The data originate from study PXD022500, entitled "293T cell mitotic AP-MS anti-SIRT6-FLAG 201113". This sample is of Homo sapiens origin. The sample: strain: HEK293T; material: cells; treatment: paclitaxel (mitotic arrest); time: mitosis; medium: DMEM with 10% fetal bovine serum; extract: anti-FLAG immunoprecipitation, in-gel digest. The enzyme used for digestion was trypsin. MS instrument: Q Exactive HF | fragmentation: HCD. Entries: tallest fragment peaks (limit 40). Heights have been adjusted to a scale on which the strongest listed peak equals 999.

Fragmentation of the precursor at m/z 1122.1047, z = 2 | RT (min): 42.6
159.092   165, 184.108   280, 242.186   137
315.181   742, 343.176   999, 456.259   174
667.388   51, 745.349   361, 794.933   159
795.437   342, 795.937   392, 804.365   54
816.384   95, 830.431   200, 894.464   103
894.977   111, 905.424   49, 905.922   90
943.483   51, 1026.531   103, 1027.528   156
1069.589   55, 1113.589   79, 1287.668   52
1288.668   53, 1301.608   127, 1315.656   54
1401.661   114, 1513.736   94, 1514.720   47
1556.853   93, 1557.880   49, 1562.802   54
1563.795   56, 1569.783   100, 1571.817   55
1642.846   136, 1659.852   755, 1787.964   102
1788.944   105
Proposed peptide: (cam)-VWIKPGAEQSFLYGNHVLK
Certainty: 0.35
Ion assignments:
159.092   165 immonium W, 184.108   280 ?, 242.186   137 y2-H2O
315.181   742 a2, 343.176   999 b2, 456.259   174 b3
667.388   51 y6, 745.349   361 ?, 794.933   159 ?
795.437   342 ?, 795.937   392 ?, 804.365   54 ?
816.384   95 ?, 830.431   200 y15++, 894.464   103 y16++
894.977   111 ?, 905.424   49 ?, 905.922   90 ?
943.483   51 ?, 1026.531   103 ?, 1027.528   156 ?
1069.589   55 ?, 1113.589   79 prec-NH3++, 1287.668   52 y11-H2O
1288.668   53 y11-NH3, 1301.608   127 ?, 1315.656   54 ?
1401.661   114 ?, 1513.736   94 ?, 1514.720   47 ?
1556.853   93 ?, 1557.880   49 ?, 1562.802   54 y14
1563.795   56 y14 13C, 1569.783   100 ?, 1571.817   55 ?
1642.846   136 y15-NH3, 1659.852   755 y15, 1787.964   102 y16
1788.944   105 ?